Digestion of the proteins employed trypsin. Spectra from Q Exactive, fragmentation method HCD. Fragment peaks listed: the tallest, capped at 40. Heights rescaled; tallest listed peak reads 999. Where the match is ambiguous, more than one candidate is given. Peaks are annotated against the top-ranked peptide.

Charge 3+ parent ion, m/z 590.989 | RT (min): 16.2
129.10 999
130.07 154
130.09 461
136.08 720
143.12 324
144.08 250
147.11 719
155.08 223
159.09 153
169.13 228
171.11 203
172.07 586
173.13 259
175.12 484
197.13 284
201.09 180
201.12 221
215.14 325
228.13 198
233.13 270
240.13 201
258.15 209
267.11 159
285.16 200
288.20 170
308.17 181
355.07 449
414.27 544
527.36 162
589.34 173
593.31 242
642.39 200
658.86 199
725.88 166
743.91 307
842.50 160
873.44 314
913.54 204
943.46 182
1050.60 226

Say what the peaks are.
147.11 y1, 414.27 y4, 527.36 y5, 642.39 y6, 842.50 y8, 913.54 y9, 1050.60 y10, 658.86 y12++, 743.91 y14++, 172.07 b2, 285.16 b3, 129.10 y1-H2O, 130.09 y1-NH3, 144.08 a2, 228.13 internal-GIG, 308.17 internal-GIH

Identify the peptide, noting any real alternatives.
NGIGIHEHASIDLPGIK (99%)

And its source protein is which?
DNA damage-binding protein 1 (DDB1, Q16531), residues 392 to 408.